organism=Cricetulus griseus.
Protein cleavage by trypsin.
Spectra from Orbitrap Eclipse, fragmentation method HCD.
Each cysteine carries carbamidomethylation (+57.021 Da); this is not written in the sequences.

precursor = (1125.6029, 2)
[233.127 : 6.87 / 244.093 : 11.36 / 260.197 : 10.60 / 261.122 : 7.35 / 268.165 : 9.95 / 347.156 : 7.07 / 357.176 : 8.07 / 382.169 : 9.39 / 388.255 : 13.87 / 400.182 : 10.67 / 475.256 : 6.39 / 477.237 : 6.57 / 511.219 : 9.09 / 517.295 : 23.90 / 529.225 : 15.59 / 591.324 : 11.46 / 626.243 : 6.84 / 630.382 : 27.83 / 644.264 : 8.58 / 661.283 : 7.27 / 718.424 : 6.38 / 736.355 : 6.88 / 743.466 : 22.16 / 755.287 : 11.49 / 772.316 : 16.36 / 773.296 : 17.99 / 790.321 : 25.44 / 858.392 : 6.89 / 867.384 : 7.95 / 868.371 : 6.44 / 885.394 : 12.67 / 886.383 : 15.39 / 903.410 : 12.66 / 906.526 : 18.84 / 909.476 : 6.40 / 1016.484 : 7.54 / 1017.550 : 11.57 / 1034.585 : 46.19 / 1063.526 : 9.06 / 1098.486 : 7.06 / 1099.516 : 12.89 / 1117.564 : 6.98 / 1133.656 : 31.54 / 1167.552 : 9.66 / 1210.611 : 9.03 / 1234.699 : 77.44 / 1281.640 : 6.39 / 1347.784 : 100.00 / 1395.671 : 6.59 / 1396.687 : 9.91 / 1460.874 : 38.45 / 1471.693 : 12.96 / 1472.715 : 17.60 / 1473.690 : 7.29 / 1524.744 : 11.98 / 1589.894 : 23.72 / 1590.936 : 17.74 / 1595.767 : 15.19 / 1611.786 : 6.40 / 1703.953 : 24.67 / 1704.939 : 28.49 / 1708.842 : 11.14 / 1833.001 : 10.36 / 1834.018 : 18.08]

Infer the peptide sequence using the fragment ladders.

The precursor m/z of 1125.6029 at charge 2+ translates to a neutral mass of 2249.191 Da.

y series, reading in from the C-terminus, initial value water plus a proton (19.018):
y2 260.197: +241.179 = maybe K + L/I; order not shown
y3 388.255: +128.058 = Q
y4 517.295: +129.040 = E
y5 630.382: +113.087 = L/I
y6 743.466: +113.084 = L/I
y7 906.526: +163.060 = Y
y8 1034.585: +128.059 = Q
y9 1133.656: +99.071 = V
y10 1234.699: +101.043 = T
y11 1347.784: +113.085 = L/I
y12 1460.874: +113.090 = L/I
y14 1703.953: +243.079 = maybe D + Q, or E + N; order not shown
y15 1833.001: +129.048 = E
Remainder from the last y ion to MH+: 417.20 = a gap that this step does not resolve

b series from the N-terminal end, starting value H+ (1.007):
b? 347.156: +346.149 = a gap that this step does not resolve
b? 661.283: +314.127 = maybe Q + W; order not shown
b? 790.321: +129.038 = E
b? 903.410: +113.089 = L/I
b? 1016.484: +113.074 = L/I

From b 347.156, y 1833.001 and the neutral mass: 71.05 = A
From b 661.283, y 1703.953 and the neutral mass: 114.03 = N

Partial sequence: (346.149 Da)AENELLTVQYLLEQ(241.179 Da). L = Leu or Ile.

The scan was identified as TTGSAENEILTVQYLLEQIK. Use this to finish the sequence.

TTGS accounts for the 346.149 gap (calc. 346.149).
IK accounts for the 241.179 gap (calc. 241.179).
The whole peptide comes to 2249.179 Da, against 2249.191 measured.

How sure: fairly high
Peak annotations: 260.197 -> y2 | 388.255 -> y3 | 517.295 -> y4 | 630.382 -> y5 | 743.466 -> y6 | 906.526 -> y7 | 1034.585 -> y8 | 1133.656 -> y9 | 1234.699 -> y10 | 1347.784 -> y11 | 1460.874 -> y12 | 1589.894 -> y13 | 1703.953 -> y14 | 1833.001 -> y15 | 347.156 -> b4 | 661.283 -> b7 | 790.321 -> b8 | 903.410 -> b9 | 1016.484 -> b10 | 1017.550 -> y8-NH3 | 400.182 -> b5-H2O | 529.225 -> b6-H2O | 772.316 -> b8-H2O | 773.296 -> b8-NH3 | 885.394 -> b9-H2O | 886.383 -> b9-NH3 | 1099.516 -> b11-H2O | 244.093 -> internal EN | 357.176 -> internal NEI | 1834.018 -> y15 iso1